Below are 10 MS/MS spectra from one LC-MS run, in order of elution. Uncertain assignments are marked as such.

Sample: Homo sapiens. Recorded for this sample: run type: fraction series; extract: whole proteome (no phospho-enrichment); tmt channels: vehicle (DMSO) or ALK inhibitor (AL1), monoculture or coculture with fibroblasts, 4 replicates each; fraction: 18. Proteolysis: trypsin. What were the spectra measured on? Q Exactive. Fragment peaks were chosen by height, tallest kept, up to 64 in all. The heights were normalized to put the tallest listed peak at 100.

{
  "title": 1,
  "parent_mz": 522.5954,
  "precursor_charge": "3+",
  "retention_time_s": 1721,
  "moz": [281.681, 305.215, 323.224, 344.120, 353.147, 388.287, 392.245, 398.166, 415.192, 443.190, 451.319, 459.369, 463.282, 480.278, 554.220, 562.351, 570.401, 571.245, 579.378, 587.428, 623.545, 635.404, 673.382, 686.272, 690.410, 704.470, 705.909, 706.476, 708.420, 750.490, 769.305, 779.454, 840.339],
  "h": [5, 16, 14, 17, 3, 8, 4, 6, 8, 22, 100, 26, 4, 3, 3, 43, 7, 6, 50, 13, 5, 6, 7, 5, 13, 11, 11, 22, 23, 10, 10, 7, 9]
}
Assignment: NDNVQDTAEQK[TMTpro] [0.99]
Modifications: a TMTpro tag on K11
Formula: C57[13C]7H105N17[15N]2O26
Monoisotopic mass: 1564.7654 Da
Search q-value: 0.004
Protein match: Tumor necrosis factor receptor superfamily member 6 (FAS, P25445)
Species: Homo sapiens
Order not shown by the fragments: N1-N3
Annotation:
281.681 y2-17^2
305.215 whole tag
344.120 b3
415.192 a4
443.190 b4
451.319 y1
554.220 b5-17
562.351 y2-17
571.245 b5
579.378 y2
686.272 b6
690.410 y3-18
708.420 y3
769.305 b7-18
779.454 y4
840.339 b8-18

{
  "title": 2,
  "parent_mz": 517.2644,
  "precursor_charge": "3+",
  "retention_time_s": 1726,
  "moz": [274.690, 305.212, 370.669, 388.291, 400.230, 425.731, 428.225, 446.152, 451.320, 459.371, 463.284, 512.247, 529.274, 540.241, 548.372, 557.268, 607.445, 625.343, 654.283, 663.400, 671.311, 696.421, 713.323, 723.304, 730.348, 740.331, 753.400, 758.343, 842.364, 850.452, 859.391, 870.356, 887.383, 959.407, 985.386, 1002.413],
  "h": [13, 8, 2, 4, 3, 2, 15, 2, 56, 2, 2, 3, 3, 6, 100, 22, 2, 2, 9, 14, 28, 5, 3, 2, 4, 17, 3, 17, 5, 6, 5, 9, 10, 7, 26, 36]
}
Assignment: no peptide assigned

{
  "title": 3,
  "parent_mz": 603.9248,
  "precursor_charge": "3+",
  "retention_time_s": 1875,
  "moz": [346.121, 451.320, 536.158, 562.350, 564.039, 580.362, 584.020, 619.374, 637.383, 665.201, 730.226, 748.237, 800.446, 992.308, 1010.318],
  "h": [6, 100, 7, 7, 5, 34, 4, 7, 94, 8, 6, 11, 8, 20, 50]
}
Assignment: TC[Carbamidomethyl]NC[Carbamidomethyl]ETEDYGEK[TMTpro] [0.99]
Modifications: carbamidomethylation on C2, carbamidomethylation on C4 and a TMTpro tag on K12
Formula: C66[13C]7H113N17[15N]2O30S2
Monoisotopic mass: 1808.7518 Da
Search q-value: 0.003
Protein match: Heterogeneous nuclear ribonucleoprotein U (HNRNPU, Q00839)
Species: Homo sapiens
Order not shown by the fragments: T1-C4, T6-D8
Annotation:
451.320 y1
536.158 b4
562.350 y2-18
580.362 y2
619.374 y3-18
637.383 y3
665.201 b5
748.237 b6-18
800.446 y4
992.308 b8-18
1010.318 b8

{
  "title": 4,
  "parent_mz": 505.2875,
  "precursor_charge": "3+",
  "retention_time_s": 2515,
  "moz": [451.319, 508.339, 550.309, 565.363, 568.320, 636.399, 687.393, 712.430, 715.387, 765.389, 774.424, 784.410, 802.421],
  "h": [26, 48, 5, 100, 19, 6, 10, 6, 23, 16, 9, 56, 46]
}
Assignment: RPVGASFSFGGK[TMTpro] [0.99]
Modifications: a TMTpro tag on K12
Formula: C63[13C]7H109N17[15N]2O18
Monoisotopic mass: 1512.8374 Da
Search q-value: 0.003
Protein match: Protein transport protein Sec31A (SEC31A, O94979)
Species: Homo sapiens
Order not shown by the fragments: R1-S6
Annotation:
451.319 y1
508.339 y2
550.309 b6-18
565.363 y3
568.320 b6
687.393 a7
712.430 y4
715.387 b7
774.424 a8
784.410 b8-18
802.421 b8

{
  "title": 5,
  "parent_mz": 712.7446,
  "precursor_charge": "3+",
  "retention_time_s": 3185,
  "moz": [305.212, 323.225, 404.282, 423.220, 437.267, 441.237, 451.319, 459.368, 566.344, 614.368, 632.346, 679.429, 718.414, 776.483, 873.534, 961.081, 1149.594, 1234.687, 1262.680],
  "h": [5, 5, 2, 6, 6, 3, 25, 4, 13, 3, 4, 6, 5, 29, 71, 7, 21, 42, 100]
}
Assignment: [TMTpro]-VC[Carbamidomethyl]RDNSILPPLDK[TMTpro] at M+1 [0.99]
Modifications: a TMTpro tag on the N-terminus, carbamidomethylation on C2 and a TMTpro tag on K13
Formula: C81[13C]14H161N21[15N]4O27S
Monoisotopic mass: 2134.2066 Da
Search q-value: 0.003
Protein match: Tight junction protein 1 (TJP1, Q07157)
Species: Homo sapiens
Order not shown by the fragments: C2-I7
Annotation:
305.212 whole tag
404.282 b1
423.220 internal PPLD
437.267 y5^2
451.319 y1
566.344 y2
679.429 y3
776.483 y4
873.534 y5
1149.594 b7
1234.687 a8
1262.680 b8

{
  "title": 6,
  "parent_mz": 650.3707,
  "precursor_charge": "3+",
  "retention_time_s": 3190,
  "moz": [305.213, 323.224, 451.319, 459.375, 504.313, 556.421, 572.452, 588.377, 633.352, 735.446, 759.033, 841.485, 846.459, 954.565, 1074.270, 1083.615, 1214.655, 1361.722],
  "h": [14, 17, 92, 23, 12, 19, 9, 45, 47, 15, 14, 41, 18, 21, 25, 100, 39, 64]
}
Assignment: NIRTVVTGIEMFHK[TMTpro] [0.90]
Modifications: a TMTpro tag on K14
Formula: C81[13C]7H146N22[15N]2O23S
Monoisotopic mass: 1948.0889 Da
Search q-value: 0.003
Protein match: Elongation factor Tu, mitochondrial (TUFM, P49411)
Species: Homo sapiens
Order not shown by the fragments: N1-G8
Annotation:
305.213 whole tag
451.319 y1
588.377 y2
735.446 y3
841.485 b8
954.565 b9
1083.615 b10
1214.655 b11
1361.722 b12

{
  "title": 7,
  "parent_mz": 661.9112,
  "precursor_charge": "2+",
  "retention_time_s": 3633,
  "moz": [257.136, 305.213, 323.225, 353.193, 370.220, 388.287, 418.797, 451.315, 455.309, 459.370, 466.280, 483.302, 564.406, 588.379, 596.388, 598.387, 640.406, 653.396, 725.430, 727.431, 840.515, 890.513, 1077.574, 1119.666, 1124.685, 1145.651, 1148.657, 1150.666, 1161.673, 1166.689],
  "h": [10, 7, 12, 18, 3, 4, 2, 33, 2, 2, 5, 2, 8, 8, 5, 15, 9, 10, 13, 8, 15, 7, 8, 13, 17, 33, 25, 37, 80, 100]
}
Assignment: RGLVGIEFK[TMTpro] [0.99]
Modifications: a TMTpro tag on K9
Formula: C55[13C]7H104N14[15N]2O15
Monoisotopic mass: 1321.8043 Da
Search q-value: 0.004
Protein match: Desmoplakin (DSP, P15924)
Species: Homo sapiens
Order not shown by the fragments: R1-G5
Annotation:
305.213 whole tag
451.315 y1
455.309 a5
466.280 b5-17
483.302 b5
596.388 b6
598.387 y2
653.396 parent-17^2
725.430 b7
727.431 y3
840.515 y4

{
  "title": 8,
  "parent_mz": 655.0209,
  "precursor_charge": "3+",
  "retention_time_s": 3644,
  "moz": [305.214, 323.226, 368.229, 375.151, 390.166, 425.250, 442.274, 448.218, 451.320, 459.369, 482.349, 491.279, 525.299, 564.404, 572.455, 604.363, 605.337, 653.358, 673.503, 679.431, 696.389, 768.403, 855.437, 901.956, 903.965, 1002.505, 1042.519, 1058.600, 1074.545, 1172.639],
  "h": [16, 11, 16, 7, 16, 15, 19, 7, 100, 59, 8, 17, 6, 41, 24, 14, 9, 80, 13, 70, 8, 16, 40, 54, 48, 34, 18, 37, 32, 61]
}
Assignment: [TMTpro]-GELERAFSYYGPLR at M+1 [0.99]
Modifications: a TMTpro tag on the N-terminus
Formula: C84[13C]7H137N21[15N]2O25
Monoisotopic mass: 1961.0332 Da
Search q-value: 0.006
Protein match: Serine/arginine-rich splicing factor 7 (SRSF7, Q16629)
Species: Homo sapiens
Order not shown by the fragments: G1-E2, E4-A6, G11-R14
Annotation:
305.214 whole tag
368.229 y3-17
425.250 y4-17
442.274 y4
491.279 b2
604.363 b3
605.337 y5
768.403 y6
855.437 y7
1002.505 y8

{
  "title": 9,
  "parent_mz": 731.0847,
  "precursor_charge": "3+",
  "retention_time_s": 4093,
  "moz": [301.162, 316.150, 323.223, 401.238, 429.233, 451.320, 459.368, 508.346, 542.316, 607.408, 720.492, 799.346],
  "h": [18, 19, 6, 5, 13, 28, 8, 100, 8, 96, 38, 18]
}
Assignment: SDLLLSGRDWNTLIVGK[TMTpro] [0.90]
Modifications: a TMTpro tag on K17
Formula: C92[13C]7H164N24[15N]2O29
Monoisotopic mass: 2190.2333 Da
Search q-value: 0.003
Protein match: Protein arginine N-methyltransferase 5 (PRMT5, O14744)
Species: Homo sapiens
Order not shown by the fragments: S1-L3, S6-L13
Annotation:
301.162 internal SGR
316.150 b3
401.238 a4
429.233 b4
451.320 y1
508.346 y2
542.316 b5
607.408 y3
720.492 y4

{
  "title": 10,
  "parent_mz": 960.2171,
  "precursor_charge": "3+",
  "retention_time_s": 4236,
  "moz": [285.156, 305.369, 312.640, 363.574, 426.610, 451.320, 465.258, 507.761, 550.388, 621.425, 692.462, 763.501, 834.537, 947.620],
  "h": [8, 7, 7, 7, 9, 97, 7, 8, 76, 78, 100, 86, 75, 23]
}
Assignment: [TMTpro]-VERDIGEGNLSTAAAAALAAAAVK[TMTpro] at M+1 [0.90]
Modifications: a TMTpro tag on the N-terminus and a TMTpro tag on K24
Formula: C112[13C]14H215N31[15N]4O40
Monoisotopic mass: 2876.6217 Da
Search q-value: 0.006
Protein match: SWI/SNF complex subunit SMARCC2 (SMARCC2, Q8TAQ2)
Species: Homo sapiens
Order not shown by the fragments: V1-A17
Annotation:
285.156 internal GNL
451.320 y1
550.388 y2
621.425 y3
692.462 y4
763.501 y5
834.537 y6
947.620 y7